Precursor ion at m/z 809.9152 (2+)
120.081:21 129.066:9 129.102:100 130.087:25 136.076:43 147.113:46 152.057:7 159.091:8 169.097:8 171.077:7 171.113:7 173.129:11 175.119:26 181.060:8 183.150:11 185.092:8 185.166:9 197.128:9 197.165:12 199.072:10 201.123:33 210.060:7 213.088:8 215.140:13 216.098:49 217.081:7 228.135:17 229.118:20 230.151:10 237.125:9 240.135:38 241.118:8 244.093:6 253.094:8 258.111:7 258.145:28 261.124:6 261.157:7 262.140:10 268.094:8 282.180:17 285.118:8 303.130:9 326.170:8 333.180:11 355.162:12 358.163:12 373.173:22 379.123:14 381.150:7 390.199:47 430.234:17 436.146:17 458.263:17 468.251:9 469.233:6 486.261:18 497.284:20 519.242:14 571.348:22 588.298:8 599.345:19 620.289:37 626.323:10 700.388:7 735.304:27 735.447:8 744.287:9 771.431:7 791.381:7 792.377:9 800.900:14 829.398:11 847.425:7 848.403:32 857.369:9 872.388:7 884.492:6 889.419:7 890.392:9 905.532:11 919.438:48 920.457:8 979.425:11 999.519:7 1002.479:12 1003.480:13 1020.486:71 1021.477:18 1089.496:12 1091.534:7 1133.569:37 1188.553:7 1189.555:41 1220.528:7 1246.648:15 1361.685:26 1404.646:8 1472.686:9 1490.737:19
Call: KEDLLTALDTEGGEK
Probability correct: 99%
Modified residues: none; Intensity explained: 57%; Bond coverage: 13 of 14; Source protein: peptidylprolyl isomerase (cyn-15, Q9U1Q3); Taxon: Caenorhabditis elegans; Observed mass: 1617.816 Da
Peak labels: 147.113 is y1+ | 333.180 is y3+ | 390.199 is y4+ | 519.242 is y5+ | 620.289 is y6+ | 735.304 is y7+ | 848.403 is y8+ | 919.438 is y9+ | 1020.486 is y10+ | 1133.569 is y11+ | 1246.648 is y12+ | 1361.685 is y13+ | 1490.737 is y14+ | 258.145 is b2+ | 373.173 is b3+ | 486.261 is b4+ | 599.345 is b5+ | 700.388 is b6+ | 771.431 is b7+ | 129.102 is y1-H2O+ | 130.087 is y1-NH3+ | 1002.479 is y10-H2O+ | 240.135 is b2-H2O+ | 241.118 is b2-NH3+ | 355.162 is b3-H2O+ | 468.251 is b4-H2O+ | 469.233 is b4-NH3+ | 230.151 is a2+ | 458.263 is a4+ | 571.348 is a5+ | 800.900 is prec-H2O++ | 197.128 is int(LT-H2O) | 199.072 is int(DT-H2O) | 201.123 is int(DL-CO) | 215.140 is int(LT) | 217.081 is int(DT) | 229.118 is int(DL) | 244.093 is int(EGG) | 358.163 is int(EDL) | 1003.480 is y10-H2O+ iso1

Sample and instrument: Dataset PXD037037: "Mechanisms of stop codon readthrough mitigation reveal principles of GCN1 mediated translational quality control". The study covers Caenorhabditis elegans and Homo sapiens. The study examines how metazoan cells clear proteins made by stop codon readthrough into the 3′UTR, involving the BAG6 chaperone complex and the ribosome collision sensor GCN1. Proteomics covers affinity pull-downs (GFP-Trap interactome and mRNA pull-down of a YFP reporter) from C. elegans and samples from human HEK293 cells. For digestion, trypsin was used. Measured on Q Exactive HF (HCD).